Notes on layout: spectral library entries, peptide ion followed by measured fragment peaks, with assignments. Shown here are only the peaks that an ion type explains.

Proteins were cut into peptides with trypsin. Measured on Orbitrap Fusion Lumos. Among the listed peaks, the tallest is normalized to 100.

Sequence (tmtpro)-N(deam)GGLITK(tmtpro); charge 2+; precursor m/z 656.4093
305.214 24 whole tag
392.247 5 a1+
420.241 100 b1+
451.320 53 y1+
477.262 5 b2+
534.284 8 b3+
552.367 43 y2+
647.897 5 precursor-NH3++
665.449 21 y3+
732.457 5 a5+
760.452 42 b5+
778.535 3 y4+
835.559 5 y5+
843.483 7 b6-H2O+
861.500 24 b6+
892.577 76 y6+
Confidence in the match: secure, 99%

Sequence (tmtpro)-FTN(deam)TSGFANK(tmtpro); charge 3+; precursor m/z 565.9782
120.080 100 immonium F
292.129 5 int(SGF)
305.213 33 whole tag
424.286 8 a1+
451.319 65 y1+
452.282 41 b1+
535.318 8 b2-H2O+
548.334 13 y2-NH3+
553.329 29 b2+
619.368 9 y3-NH3+
636.399 42 y3+
668.356 34 b3+
751.391 8 b4-H2O+
769.403 17 b4+
856.436 11 b5+
885.458 8 a6+
895.449 11 b6-H2O+
913.456 62 b6+
1032.532 4 a7+
1060.520 4 b7+
1061.528 4 b7+ isotope
Confidence in the match: secure, 99%